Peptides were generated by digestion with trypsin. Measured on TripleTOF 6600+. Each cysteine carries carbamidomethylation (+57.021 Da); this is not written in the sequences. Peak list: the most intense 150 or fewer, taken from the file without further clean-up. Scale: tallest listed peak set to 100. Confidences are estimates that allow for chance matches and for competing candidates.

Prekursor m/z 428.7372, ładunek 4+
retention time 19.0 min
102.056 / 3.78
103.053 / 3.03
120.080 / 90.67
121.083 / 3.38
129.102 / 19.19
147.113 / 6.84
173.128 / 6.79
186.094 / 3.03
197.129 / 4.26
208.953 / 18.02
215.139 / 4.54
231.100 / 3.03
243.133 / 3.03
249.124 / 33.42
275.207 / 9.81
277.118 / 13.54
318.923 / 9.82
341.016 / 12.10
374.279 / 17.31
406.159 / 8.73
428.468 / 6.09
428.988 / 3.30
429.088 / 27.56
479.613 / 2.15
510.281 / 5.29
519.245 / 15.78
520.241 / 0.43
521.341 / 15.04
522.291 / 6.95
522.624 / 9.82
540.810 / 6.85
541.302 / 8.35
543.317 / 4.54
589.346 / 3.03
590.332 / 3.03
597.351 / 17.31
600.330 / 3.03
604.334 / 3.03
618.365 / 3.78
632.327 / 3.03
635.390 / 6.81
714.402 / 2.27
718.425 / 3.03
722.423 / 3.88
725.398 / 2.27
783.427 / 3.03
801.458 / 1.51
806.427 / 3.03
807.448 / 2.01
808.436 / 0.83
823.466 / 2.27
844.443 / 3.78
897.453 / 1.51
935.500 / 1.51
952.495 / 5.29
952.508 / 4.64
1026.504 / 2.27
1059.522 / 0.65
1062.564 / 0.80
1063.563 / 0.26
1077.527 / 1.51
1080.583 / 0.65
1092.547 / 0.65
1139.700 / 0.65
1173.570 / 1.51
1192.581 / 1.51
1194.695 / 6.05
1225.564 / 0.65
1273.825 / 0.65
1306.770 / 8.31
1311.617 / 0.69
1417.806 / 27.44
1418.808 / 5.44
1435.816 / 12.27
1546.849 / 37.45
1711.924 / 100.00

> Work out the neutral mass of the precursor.
Taking the proton mass 1.00728 off the m/z and then multiplying by 4 gives 1710.920 Da.

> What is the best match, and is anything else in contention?
FEEIIKETSNFVKK (99%)

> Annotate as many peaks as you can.
precursor 1711.92
imm(F) 120.08
y13-H2O 1546.85
a2 249.12
y12-H2O 1417.81
y1-H2O 129.10
y3 374.28
y10++ 597.35
b4 519.25
y4 521.34
b2 277.12
y12 1435.82
y13+++ isotope 522.62
y2 275.21
b3 406.16
y11 1306.77
y13+++ 522.29
y9++ 540.81
y1 147.11
y5 635.39
y12-H2O isotope 1418.81
y8 952.51
int. EI-CO 215.14
y6 722.42
imm(E) 102.06
y5-NH3 618.37
imm(F) isotope 121.08
int. EI 243.13
a5 604.33
b5 632.33
y12++ 718.43
b13++ 783.43
y7-NH3 806.43
y7 823.47
y8-NH3 935.50
b9 1077.53
b10-H2O 1173.57
b9-H2O 1059.52
y9 1080.58

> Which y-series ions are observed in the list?
y1, y2, y3, y4, y5, y6, y7, y8, y9, y10, y11, y12 and y13.

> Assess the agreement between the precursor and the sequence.
theoretical_mz=428.7371; error=+0.3 ppm.

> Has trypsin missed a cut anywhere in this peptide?
2; cleavage was missed after K6 and K13.